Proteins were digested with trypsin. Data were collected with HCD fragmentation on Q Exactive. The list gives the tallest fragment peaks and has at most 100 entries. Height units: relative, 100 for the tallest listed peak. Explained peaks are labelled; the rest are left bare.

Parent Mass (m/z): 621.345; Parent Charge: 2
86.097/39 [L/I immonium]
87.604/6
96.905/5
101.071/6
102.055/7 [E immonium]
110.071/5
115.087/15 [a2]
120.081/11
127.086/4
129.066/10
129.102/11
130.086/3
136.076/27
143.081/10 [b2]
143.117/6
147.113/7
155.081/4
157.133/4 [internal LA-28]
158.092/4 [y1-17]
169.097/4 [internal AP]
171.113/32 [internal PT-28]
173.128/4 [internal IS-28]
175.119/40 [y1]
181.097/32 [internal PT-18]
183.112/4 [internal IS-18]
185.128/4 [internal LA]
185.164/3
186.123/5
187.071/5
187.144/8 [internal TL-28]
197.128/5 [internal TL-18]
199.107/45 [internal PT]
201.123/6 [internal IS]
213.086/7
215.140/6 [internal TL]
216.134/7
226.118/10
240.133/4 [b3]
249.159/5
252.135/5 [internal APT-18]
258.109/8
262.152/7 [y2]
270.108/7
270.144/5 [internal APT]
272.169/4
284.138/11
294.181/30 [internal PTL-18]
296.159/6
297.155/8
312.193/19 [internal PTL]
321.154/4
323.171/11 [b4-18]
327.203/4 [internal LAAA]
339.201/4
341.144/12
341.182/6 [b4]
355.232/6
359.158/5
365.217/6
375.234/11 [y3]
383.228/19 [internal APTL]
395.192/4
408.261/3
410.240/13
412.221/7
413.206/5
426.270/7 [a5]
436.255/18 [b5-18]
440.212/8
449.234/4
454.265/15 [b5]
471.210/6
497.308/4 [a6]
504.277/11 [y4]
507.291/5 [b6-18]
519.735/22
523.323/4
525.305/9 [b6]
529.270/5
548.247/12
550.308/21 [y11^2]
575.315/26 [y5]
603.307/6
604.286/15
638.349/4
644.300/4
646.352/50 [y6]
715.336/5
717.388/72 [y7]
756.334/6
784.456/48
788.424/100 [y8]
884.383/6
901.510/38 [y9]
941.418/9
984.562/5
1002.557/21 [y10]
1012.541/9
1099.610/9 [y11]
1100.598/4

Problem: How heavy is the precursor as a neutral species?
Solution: Neutral mass: 1240.675 Da; formula: (m/z − 1.00728) × 2.

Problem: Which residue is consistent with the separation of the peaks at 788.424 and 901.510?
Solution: Observed 113.086, residue mass 113.084, matched to leucine or isoleucine (L/I).

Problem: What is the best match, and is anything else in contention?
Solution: AAPTLAAAAEISR
Certainty: confident
Competing matches: none